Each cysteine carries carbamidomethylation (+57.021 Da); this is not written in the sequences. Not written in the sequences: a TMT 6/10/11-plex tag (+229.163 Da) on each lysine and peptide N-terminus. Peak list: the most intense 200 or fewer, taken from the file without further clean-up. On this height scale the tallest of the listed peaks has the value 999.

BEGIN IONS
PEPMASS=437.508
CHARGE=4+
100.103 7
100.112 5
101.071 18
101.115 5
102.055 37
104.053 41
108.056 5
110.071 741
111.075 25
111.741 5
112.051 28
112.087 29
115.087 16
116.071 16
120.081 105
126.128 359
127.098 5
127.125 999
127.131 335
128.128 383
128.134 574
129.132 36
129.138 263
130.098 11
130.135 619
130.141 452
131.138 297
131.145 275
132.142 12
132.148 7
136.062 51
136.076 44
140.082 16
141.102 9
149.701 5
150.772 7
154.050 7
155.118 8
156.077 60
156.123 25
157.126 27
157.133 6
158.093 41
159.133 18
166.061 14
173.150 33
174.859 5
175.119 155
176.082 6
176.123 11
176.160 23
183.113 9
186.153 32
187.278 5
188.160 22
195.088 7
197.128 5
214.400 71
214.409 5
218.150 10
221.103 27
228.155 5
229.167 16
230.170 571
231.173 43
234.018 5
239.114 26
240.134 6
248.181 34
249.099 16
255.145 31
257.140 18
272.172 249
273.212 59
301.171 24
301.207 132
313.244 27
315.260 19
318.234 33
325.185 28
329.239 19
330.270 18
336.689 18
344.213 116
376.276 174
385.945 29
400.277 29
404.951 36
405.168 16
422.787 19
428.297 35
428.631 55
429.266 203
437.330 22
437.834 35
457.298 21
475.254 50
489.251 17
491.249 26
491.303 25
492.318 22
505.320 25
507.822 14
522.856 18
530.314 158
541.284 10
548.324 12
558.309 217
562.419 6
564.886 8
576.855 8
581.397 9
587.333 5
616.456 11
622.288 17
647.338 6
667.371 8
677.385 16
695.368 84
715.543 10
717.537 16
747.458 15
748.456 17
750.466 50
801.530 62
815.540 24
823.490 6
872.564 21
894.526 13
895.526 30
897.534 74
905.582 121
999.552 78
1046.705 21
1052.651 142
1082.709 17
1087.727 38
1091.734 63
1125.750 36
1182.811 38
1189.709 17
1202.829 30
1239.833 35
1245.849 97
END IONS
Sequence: AQEHFGKDK, very high, 99%
PTMs: only the fixed ones; Formula: C70[13C]12H130N17[15N]3O21; Matched intensity: 72%; Bond coverage: 7 of 8; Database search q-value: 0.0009
Fragment ions:
ion	m/z
y1	376.276
y2	491.303
y4	905.582
y5	1052.651
y6	1189.709
b1	301.207
b2	429.266
b3	558.309
b4	695.368
b3-17	541.284
a1	273.212
a3	530.314
a4	667.371
internal FGKD	677.385
immonium Q	101.071
immonium E	102.055
immonium H	110.071
immonium F	120.081
cleaved tag	230.170
tag reporter	126.128
tag reporter	127.125
tag reporter	127.131
tag reporter	128.128
tag reporter	128.134
tag reporter	129.132
tag reporter	129.138
tag reporter	130.135
tag reporter	130.141
tag reporter	131.138
tag reporter	131.145
immonium H 13C	111.075
tag reporter 13C	132.142
tag reporter 13C	132.148
cleaved tag 13C	231.173

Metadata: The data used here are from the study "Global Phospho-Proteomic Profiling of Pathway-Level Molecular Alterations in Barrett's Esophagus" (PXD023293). The material is from Homo sapiens. Conditions of this sample: material: esophageal biopsy; multiplexed: Barrett's esophagus, paired adjacent normal and non-Barrett's control biopsies. The proteins had been digested by trypsin. The spectra were recorded on Q Exactive HF-X. These are deconvoluted peaks, so an ion of higher charge, the precursor included, can appear at its 1+ m/z.